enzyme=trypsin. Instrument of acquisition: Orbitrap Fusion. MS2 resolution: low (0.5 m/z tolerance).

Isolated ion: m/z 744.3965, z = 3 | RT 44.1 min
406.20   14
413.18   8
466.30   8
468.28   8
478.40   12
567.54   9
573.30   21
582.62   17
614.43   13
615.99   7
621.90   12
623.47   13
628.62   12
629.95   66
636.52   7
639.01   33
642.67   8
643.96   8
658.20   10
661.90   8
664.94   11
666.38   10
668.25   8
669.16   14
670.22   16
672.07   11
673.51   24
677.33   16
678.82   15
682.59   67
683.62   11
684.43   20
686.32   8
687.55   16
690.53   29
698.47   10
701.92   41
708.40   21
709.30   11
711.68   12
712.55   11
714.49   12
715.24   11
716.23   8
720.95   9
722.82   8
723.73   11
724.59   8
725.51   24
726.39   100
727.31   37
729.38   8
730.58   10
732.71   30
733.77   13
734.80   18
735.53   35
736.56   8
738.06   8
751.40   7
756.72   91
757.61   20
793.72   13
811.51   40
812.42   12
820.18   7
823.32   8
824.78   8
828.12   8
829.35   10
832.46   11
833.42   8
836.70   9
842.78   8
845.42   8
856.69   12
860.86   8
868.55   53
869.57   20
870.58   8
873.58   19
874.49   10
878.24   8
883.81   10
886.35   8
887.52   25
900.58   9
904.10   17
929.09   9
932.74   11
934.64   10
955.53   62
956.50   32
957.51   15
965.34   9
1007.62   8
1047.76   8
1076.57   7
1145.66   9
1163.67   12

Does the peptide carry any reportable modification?
No, none to report.

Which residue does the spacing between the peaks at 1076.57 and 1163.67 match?
Gap of 87.10 observed, consistent with residue mass 87.03 for serine (S).

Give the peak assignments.
y4+ 466.30, y5+ 567.54, y6+ 714.49, y7+ 811.51, y8+ 868.55, y9+ 955.53, b5+ 468.28, b11+ 1076.57, b12+ 1163.67, b12++ 582.62, b13++ 639.01, b14++ 682.59, b18++ 883.81, b20++ 1007.62, b13-H2O++ 629.95, b15-H2O++ 701.92, y7+ isotope 812.42, y8+ isotope 869.57, y9+ isotope 956.50

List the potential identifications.
  ALVAIGAHDLDSLSGPFTFTAK (99%)

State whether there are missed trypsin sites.
No, none.

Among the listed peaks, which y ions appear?
y4, y5, y6, y7, y8 and y9.